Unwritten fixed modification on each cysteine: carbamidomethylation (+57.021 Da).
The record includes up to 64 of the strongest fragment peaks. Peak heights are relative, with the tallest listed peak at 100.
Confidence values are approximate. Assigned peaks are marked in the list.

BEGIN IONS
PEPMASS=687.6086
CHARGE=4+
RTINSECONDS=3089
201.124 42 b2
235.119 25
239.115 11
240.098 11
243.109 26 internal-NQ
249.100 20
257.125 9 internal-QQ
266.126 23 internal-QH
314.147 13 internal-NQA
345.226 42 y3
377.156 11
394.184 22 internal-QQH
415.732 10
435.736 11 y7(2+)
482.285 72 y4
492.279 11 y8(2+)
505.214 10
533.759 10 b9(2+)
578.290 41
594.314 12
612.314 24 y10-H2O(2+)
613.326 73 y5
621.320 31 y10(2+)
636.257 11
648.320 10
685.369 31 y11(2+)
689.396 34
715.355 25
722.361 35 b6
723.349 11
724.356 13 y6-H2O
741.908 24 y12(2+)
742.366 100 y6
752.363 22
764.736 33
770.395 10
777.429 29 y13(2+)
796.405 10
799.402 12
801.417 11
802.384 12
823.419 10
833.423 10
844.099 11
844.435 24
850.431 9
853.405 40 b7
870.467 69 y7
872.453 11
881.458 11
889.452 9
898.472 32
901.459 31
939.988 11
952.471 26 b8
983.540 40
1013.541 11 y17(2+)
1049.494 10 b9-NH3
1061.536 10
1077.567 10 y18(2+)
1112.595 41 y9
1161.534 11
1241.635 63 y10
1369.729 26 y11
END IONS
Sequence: TVQQHQMVNQALKEEIKEMHGLR
Conf.: firm, 99%
Lower-ranked matches: nothing close
PTMs: none
Formula: C116H195N37O36S2
Theoretical neutral mass: 2746.4007 Da
Explained intensity: 62%
Cleavages seen: 17 of 22
Protein's organism: Homo sapiens
Neutral mass: 2746.405 Da
Stretches of unproven order: T1-V2, Q3-H5, G21-R23

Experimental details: organism=Homo sapiens. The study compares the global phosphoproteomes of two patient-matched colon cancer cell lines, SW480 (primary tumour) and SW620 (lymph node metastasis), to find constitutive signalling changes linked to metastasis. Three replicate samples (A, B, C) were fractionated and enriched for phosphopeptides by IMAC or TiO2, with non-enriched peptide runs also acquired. Recorded for this sample: material: cultured colon cancer cells; method: Q Exactive LC-MS/MS. Protease for the digest: trypsin. Frag. method: HCD.